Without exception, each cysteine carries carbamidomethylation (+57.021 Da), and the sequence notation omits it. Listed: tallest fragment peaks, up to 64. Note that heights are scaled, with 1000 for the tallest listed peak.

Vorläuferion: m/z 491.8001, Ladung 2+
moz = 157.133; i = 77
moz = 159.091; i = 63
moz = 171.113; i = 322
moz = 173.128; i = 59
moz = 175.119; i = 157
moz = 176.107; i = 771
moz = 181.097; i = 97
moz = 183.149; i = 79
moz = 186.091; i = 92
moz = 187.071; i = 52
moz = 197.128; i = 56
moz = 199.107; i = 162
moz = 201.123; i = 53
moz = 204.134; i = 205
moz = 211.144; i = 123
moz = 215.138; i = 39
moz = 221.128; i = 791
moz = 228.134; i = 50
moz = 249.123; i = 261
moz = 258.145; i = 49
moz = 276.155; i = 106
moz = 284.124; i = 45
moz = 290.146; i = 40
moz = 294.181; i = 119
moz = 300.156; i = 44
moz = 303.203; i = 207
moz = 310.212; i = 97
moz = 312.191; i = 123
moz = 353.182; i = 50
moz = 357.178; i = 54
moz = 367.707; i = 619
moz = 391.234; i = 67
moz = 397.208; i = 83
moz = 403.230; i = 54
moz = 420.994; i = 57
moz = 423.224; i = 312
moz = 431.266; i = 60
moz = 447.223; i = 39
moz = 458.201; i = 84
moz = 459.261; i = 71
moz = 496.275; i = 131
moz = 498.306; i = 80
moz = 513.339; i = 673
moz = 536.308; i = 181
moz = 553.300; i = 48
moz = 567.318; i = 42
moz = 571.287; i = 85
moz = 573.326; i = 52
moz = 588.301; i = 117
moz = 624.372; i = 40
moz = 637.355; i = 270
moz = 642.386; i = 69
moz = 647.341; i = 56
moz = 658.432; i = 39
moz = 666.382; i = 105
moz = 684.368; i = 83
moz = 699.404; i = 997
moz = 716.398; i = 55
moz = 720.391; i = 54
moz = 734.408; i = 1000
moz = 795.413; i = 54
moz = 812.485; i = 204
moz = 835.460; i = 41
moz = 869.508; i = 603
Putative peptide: LGIGEPLVGK
Confidence: 99%
Modified residues: none
Formula: C45H79N11O13
Calculated mass: 981.5859 Da
Intensity explained: 34%
Protein match: Molybdopterin-synthase adenylyltransferase (moeB, O67348)
Species: Aquifex aeolicus
Termini: one end was not made by the enzyme
Residues the ladder does not order: G9-K10
Fragment annotation:
moz = 157.133; i = 77; assignment = n/a
moz = 159.091; i = 63; assignment = n/a
moz = 171.113; i = 322; assignment = b2
moz = 173.128; i = 59; assignment = n/a
moz = 175.119; i = 157; assignment = n/a
moz = 176.107; i = 771; assignment = n/a
moz = 181.097; i = 97; assignment = n/a
moz = 183.149; i = 79; assignment = n/a
moz = 186.091; i = 92; assignment = n/a
moz = 187.071; i = 52; assignment = n/a
moz = 197.128; i = 56; assignment = n/a
moz = 199.107; i = 162; assignment = n/a
moz = 201.123; i = 53; assignment = n/a
moz = 204.134; i = 205; assignment = y2
moz = 211.144; i = 123; assignment = n/a
moz = 215.138; i = 39; assignment = n/a
moz = 221.128; i = 791; assignment = n/a
moz = 228.134; i = 50; assignment = GIG internal
moz = 249.123; i = 261; assignment = n/a
moz = 258.145; i = 49; assignment = n/a
moz = 276.155; i = 106; assignment = n/a
moz = 284.124; i = 45; assignment = GEP internal
moz = 290.146; i = 40; assignment = n/a
moz = 294.181; i = 119; assignment = n/a
moz = 300.156; i = 44; assignment = IGE internal
moz = 303.203; i = 207; assignment = y3
moz = 310.212; i = 97; assignment = PLV internal
moz = 312.191; i = 123; assignment = n/a
moz = 353.182; i = 50; assignment = n/a
moz = 357.178; i = 54; assignment = GIGE internal
moz = 367.707; i = 619; assignment = n/a
moz = 391.234; i = 67; assignment = n/a
moz = 397.208; i = 83; assignment = IGEP internal
moz = 403.230; i = 54; assignment = n/a
moz = 420.994; i = 57; assignment = n/a
moz = 423.224; i = 312; assignment = n/a
moz = 431.266; i = 60; assignment = n/a
moz = 447.223; i = 39; assignment = n/a
moz = 458.201; i = 84; assignment = n/a
moz = 459.261; i = 71; assignment = n/a
moz = 496.275; i = 131; assignment = n/a
moz = 498.306; i = 80; assignment = n/a
moz = 513.339; i = 673; assignment = y5
moz = 536.308; i = 181; assignment = n/a
moz = 553.300; i = 48; assignment = n/a
moz = 567.318; i = 42; assignment = b6
moz = 571.287; i = 85; assignment = n/a
moz = 573.326; i = 52; assignment = n/a
moz = 588.301; i = 117; assignment = n/a
moz = 624.372; i = 40; assignment = y6-H2O
moz = 637.355; i = 270; assignment = n/a
moz = 642.386; i = 69; assignment = y6
moz = 647.341; i = 56; assignment = n/a
moz = 658.432; i = 39; assignment = n/a
moz = 666.382; i = 105; assignment = n/a
moz = 684.368; i = 83; assignment = n/a
moz = 699.404; i = 997; assignment = y7
moz = 716.398; i = 55; assignment = n/a
moz = 720.391; i = 54; assignment = n/a
moz = 734.408; i = 1000; assignment = n/a
moz = 795.413; i = 54; assignment = n/a
moz = 812.485; i = 204; assignment = y8
moz = 835.460; i = 41; assignment = n/a
moz = 869.508; i = 603; assignment = y9

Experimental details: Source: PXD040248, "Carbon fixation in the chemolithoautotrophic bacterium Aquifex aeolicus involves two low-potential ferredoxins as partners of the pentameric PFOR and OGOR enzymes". Source species: Aquifex aeolicus. Recorded for this sample: strain: VF5; material: cells; medium: SME mineral medium with thiosulfate under H2/CO2; time: late exponential phase; extract: total protein extract (5% SDS), S-Trap digestion. Digestion enzyme: trypsin. Mass spectrometer Q Exactive, fragmentation HCD.